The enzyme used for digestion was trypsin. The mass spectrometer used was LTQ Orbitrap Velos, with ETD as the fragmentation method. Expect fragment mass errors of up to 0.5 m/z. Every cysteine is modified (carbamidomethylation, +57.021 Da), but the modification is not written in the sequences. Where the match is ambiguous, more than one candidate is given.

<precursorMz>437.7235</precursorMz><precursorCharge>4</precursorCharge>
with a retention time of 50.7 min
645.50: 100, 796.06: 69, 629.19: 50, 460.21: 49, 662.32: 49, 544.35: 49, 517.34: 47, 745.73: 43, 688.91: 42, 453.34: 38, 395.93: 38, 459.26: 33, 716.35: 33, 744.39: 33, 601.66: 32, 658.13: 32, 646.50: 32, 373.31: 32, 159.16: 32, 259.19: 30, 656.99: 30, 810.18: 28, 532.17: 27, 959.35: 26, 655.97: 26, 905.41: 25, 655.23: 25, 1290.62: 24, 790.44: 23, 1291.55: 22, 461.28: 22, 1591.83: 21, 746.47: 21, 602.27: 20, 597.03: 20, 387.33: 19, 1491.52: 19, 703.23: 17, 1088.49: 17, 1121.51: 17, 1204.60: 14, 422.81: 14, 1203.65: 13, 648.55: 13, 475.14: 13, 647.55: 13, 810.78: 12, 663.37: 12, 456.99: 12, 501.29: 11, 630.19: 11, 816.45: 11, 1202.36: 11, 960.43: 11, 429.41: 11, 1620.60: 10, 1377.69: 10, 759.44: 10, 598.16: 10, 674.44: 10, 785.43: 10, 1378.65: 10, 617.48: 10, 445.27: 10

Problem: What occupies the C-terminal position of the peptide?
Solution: Arginine [R].

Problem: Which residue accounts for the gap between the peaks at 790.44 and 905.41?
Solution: The two peaks differ by 114.97; this matches aspartate (D), residue mass 115.03.

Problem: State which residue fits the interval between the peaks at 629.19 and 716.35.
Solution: Spacing 87.16 -> serine (S), residue mass 87.03.

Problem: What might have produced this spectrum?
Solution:
  LKNSSDKDQSLGNWR: high

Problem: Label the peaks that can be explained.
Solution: z1+ at 159.16, c2+ at 259.19, c3+ at 373.31, c7++ at 395.93, z7++ at 422.81, c8++ at 453.34, z3+ at 459.26, c4+ at 460.21, c9++ at 517.34, z9++ at 544.35, z10++ at 601.66, c11++ at 617.48, z5+ at 629.19, z11++ at 645.50, c6+ at 662.32, z12++ at 688.91, c13++ at 703.23, z6+ at 716.35, z13++ at 745.73, c7+ at 790.44, c14++ at 796.06, z14++ at 810.18, c8+ at 905.41, z8+ at 959.35, z10+ at 1202.36, c12+ at 1290.62

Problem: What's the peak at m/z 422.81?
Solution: That's z7++ at m/z 422.81, in other words the last 7 residues (QSLGNWR), charge 2+.

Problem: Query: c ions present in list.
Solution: c2, c3, c4, c6, c7, c8, c9, c11, c12, c13 and c14.

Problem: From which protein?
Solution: Lamin-B2 (Lmnb2, P21619), residues 464 to 478.